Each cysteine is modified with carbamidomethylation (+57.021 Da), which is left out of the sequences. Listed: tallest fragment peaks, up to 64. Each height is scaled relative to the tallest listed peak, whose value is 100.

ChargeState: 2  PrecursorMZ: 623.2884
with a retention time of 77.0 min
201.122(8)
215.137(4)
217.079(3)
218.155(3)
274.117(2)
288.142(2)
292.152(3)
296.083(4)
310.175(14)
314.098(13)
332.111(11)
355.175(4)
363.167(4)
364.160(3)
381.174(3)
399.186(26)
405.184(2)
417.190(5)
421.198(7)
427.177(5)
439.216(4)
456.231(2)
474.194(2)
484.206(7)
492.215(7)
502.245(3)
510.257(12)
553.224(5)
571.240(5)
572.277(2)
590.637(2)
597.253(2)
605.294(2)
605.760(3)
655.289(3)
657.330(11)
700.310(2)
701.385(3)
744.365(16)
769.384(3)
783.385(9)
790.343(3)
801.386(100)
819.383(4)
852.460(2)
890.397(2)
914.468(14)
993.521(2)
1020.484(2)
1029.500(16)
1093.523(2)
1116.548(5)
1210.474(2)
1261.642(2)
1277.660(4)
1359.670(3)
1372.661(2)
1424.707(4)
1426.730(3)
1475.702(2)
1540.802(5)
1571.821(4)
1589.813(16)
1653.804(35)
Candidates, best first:
#1 ESDIGSFAEYK - 99%
Mods: none
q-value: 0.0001
Residues whose order the peaks leave open: Y10-K11
Labelled peaks:
201.122(8) "?"
215.137(4) "?"
217.079(3) "b2+"
218.155(3) "?"
274.117(2) "?"
288.142(2) "?"
292.152(3) "?"
296.083(4) "?"
310.175(14) "y2+"
314.098(13) "b3-H2O+"
332.111(11) "b3+"
355.175(4) "?"
363.167(4) "int. GSFA"
364.160(3) "?"
381.174(3) "?"
399.186(26) "?"
405.184(2) "?"
417.190(5) "?"
421.198(7) "?"
427.177(5) "b4-H2O+"
439.216(4) "y3+"
456.231(2) "?"
474.194(2) "?"
484.206(7) "b5-H2O+"
492.215(7) "?"
502.245(3) "?"
510.257(12) "y4+"
553.224(5) "?"
571.240(5) "b6-H2O+"
572.277(2) "?"
590.637(2) "?"
597.253(2) "?"
605.294(2) "?"
605.760(3) "?"
655.289(3) "?"
657.330(11) "y5+"
700.310(2) "?"
701.385(3) "?"
744.365(16) "y6+"
769.384(3) "?"
783.385(9) "y7-H2O+"
790.343(3) "?"
801.386(100) "y7+"
819.383(4) "?"
852.460(2) "?"
890.397(2) "?"
914.468(14) "y8+"
993.521(2) "?"
1020.484(2) "?"
1029.500(16) "y9+"
1093.523(2) "?"
1116.548(5) "y10+"
1210.474(2) "?"
1261.642(2) "?"
1277.660(4) "?"
1359.670(3) "?"
1372.661(2) "?"
1424.707(4) "?"
1426.730(3) "?"
1475.702(2) "?"
1540.802(5) "?"
1571.821(4) "?"
1589.813(16) "?"
1653.804(35) "?"

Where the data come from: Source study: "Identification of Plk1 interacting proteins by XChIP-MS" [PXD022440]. Organism: Xenopus laevis. Formaldehyde cross-linked nuclei, sonication, immunoprecipitation with anti-Plk1 or pre-immune serum on protein A Sepharose, short SDS-PAGE, in-gel trypsin digestion; nanoRSLC C18 75 cm, 180 min gradient, TripleTOF 4600, DDA top 20 CID. The sample: material: chromatin immunoprecipitate from sperm nuclei replicated in egg extract; extract: formaldehyde cross-linked chromatin immunoprecipitation, in-gel tryptic digest. enzyme=trypsin. The mass spectrometer was TripleTOF 4600.